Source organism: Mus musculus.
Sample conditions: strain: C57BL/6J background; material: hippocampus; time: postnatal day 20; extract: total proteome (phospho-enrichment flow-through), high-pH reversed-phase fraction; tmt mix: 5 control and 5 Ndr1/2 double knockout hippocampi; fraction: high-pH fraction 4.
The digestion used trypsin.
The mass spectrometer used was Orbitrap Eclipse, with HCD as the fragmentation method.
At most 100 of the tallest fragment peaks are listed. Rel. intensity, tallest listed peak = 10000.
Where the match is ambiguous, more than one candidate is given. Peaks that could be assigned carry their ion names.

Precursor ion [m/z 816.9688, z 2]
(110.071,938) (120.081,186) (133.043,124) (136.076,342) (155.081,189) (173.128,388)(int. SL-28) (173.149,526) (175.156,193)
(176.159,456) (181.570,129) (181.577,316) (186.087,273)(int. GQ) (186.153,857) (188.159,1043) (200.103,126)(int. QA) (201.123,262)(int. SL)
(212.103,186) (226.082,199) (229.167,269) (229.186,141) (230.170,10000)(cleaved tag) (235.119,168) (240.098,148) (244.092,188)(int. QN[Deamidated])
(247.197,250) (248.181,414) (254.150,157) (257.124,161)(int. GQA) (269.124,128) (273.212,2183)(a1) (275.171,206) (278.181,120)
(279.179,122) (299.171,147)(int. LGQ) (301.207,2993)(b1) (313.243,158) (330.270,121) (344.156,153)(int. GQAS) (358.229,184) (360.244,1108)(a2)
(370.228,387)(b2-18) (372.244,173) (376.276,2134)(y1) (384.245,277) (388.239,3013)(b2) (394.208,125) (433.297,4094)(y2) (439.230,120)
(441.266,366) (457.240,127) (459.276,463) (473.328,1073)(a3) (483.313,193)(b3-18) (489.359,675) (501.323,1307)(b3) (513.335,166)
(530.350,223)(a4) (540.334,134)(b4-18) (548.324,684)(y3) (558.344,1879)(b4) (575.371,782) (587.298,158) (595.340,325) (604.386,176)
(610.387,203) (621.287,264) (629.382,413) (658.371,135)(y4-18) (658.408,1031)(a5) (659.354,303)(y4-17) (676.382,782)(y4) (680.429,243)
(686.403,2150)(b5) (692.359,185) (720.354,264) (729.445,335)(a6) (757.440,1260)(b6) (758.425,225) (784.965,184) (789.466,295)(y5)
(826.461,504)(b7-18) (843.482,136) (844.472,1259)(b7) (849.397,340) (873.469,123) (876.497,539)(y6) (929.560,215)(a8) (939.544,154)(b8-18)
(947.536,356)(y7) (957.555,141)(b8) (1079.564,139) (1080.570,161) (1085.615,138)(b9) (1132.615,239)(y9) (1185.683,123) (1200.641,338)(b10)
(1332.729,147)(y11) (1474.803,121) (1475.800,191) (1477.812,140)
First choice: [TMT6plex]-ASLGQASIQN[Deamidated]GK[TMT6plex] (99%)
Elemental formula: C64[13C]8H123N17[15N]2O23; Precursor mass error: -1.1 ppm; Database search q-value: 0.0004; Protein: Serine/threonine-protein kinase MARK2 (Mark2, Q05512); Residues: 489-500; Taxon: Mus musculus; Precursor neutral mass: 1631.923 Da; Order not fixed by the main ion series: none